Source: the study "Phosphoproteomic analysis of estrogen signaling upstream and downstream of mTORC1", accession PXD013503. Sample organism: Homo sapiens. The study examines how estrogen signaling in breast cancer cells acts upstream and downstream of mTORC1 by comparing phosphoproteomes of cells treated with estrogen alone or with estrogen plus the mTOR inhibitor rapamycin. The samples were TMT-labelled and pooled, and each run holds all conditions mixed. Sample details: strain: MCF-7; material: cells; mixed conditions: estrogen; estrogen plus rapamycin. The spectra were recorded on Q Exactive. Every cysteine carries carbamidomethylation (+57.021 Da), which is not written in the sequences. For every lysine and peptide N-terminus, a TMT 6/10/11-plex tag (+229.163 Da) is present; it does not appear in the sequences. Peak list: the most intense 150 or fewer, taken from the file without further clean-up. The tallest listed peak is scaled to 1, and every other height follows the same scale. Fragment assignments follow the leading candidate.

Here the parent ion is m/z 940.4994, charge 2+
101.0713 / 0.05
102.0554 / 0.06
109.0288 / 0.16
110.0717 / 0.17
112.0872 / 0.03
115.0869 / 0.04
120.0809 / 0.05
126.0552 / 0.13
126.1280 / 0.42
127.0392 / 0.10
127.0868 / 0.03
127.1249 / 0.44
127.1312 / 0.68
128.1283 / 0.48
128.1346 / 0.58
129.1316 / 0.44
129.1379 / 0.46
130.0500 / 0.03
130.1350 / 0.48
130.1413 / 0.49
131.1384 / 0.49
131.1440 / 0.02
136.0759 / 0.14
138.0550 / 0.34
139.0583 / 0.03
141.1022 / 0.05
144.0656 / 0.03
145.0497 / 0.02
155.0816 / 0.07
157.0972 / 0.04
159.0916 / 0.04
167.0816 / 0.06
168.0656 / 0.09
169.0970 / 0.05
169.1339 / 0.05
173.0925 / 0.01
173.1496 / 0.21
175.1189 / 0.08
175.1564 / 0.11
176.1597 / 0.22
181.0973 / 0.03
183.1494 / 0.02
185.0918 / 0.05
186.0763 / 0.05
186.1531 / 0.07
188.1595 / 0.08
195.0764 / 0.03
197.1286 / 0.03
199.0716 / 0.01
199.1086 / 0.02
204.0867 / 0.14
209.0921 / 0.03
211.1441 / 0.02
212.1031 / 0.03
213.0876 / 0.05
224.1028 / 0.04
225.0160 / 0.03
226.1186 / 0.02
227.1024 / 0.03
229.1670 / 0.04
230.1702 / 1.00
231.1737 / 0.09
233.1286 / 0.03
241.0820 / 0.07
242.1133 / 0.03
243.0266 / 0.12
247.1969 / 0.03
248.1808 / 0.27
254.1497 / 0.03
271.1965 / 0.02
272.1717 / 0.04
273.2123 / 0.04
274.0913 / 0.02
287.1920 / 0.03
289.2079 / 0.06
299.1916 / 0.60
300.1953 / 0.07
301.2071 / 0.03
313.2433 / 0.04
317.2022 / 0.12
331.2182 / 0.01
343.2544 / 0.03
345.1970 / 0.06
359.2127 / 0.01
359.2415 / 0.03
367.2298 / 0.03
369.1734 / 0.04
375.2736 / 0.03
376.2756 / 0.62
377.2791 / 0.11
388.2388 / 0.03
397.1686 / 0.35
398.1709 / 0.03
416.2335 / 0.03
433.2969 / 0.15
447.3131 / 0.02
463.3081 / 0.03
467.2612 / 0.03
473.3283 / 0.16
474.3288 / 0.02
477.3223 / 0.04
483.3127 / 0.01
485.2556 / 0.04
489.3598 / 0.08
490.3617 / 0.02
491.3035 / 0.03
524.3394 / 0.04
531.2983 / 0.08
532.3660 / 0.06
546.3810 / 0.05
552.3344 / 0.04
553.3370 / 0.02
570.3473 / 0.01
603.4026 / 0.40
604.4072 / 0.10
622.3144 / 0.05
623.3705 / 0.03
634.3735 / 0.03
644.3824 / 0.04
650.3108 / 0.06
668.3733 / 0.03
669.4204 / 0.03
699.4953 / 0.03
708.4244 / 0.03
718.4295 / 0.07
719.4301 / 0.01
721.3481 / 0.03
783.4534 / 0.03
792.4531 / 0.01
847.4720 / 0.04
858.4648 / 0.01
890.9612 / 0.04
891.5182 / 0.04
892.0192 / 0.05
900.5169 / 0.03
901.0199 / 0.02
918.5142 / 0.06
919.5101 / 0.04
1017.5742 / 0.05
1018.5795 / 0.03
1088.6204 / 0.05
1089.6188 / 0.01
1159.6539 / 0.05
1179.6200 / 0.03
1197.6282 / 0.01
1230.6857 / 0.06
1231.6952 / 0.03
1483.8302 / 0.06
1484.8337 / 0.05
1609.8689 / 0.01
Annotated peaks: 376.28: y1 | 489.36: y2 | 546.38: y3 | 603.40: y4 | 718.43: y5 | 847.47: y6 | 918.51: y7 | 1017.57: y8 | 1088.62: y9 | 1159.65: y10 | 1230.69: y11 | 1483.83: y14 | 397.17: b1 | 650.31: b4 | 721.35: b5 | 552.33: b4-H3PO4 | 623.37: b5-H3PO4 | 1179.62: b11-H3PO4 | 369.17: a1 | 622.31: a4 | 891.52: precursor-H3PO4²⁺ | 254.15: internal PGV | 467.26: internal PGVAAA | 102.06: imm. E | 230.17: whole tag | 126.13: reporter | 127.12: reporter | 127.13: reporter | 128.13: reporter | 128.13: reporter | 129.13: reporter | 129.14: reporter | 130.14: reporter | 130.14: reporter | 131.14: reporter | 131.14: reporter | 231.17: whole tag M+1 | 377.28: y1 M+1 | 398.17: b1 M+1 | 490.36: y2 M+1 | 553.34: b4-H3PO4 M+1 | 604.41: y4 M+1 | 719.43: y5 M+1 | 892.02: precursor-H3PO4²⁺ M+1 | 919.51: y7 M+1 | 1018.58: y8 M+1 | 1089.62: y9 M+1 | 1231.70: y11 M+1 | 1484.83: y14 M+1
Candidate: S(ph)PGVAAAVAEDGGLK, probability 99%
Share of listed intensity explained: 59%
Source protein: DCN1-like protein 5 (DCUN1D5, Q9BTE7)
Organism: Homo sapiens
Observed mass: 1878.984 Da